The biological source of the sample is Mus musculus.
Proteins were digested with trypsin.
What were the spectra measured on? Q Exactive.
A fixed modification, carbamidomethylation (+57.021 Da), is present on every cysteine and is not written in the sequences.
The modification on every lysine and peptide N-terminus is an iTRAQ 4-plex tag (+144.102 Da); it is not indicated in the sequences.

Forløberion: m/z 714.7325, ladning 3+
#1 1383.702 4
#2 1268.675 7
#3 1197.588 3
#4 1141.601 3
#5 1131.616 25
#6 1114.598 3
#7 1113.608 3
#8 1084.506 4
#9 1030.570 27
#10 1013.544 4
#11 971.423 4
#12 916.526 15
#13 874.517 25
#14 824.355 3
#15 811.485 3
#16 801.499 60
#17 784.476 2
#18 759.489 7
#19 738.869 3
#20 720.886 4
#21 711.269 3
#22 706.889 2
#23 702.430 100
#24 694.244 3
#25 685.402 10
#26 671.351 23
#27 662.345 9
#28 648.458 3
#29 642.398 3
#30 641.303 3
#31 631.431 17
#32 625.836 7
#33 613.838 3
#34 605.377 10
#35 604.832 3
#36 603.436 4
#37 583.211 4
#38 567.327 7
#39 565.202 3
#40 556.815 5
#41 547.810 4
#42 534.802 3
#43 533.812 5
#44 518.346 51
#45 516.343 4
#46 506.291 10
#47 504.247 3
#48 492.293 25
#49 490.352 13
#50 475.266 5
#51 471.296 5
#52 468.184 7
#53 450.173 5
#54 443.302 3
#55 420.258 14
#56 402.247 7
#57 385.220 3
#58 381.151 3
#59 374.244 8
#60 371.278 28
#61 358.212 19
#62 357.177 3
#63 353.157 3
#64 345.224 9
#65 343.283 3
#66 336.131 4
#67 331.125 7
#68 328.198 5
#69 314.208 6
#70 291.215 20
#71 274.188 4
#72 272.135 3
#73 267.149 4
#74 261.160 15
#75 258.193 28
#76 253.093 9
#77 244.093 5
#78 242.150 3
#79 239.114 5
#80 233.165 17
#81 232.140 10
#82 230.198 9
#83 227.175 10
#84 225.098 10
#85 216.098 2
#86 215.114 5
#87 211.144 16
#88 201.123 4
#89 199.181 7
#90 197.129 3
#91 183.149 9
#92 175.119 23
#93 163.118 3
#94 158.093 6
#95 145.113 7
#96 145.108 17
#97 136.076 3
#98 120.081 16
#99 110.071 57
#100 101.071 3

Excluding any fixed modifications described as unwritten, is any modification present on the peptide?
Negative.

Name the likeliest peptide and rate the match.
1. LIFIQDHTNDVPLFLGR (confidence 99%)

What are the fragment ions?
101.07 = Q immonium; 110.07 = H immonium; 120.08 = F immonium; 145.11 = cleaved tag; 158.09 = y1-17; 175.12 = y1; 183.15 = internal PL-28; 197.13 = internal VP; 211.14 = internal PL; 215.11 = y2-17; 216.10 = internal TN; 225.10 = internal DH-28; 230.20 = a1; 232.14 = y2; 233.17 = internal IF-28; 239.11 = internal HT; 242.15 = internal IQ; 244.09 = internal QD; 253.09 = internal DH; 258.19 = b1; 261.16 = internal IF; 328.20 = y3-17; 331.13 = internal TND; 343.28 = a2; 345.22 = y3; 353.16 = internal HTN; 357.18 = internal IQD; 358.21 = internal PLF; 371.28 = b2; 374.24 = internal IFI; 381.15 = internal QDH; 468.18 = internal DHTN; 471.30 = internal PLFL; 475.27 = y4-17; 490.35 = a3; 492.29 = y4; 504.25 = internal FIQD; 506.29 = b7^2; 518.35 = b3; 547.81 = b8-18^2; 556.82 = b8^2; 603.44 = a4; 604.83 = b9-18^2; 605.38 = y5; 613.84 = b9^2; 625.84 = y11-18^2; 631.43 = b4; 662.35 = b10-18^2; 671.35 = b10^2; 685.40 = y6-17; 702.43 = y6; 720.89 = b11^2; 759.49 = b5; 784.48 = y7-17; 801.50 = y7; 874.52 = b6; 916.53 = y8; 1013.54 = y9-17; 1030.57 = y9; 1113.61 = y10-18; 1114.60 = y10-17; 1131.62 = y10; 1268.68 = y11; 1383.70 = y12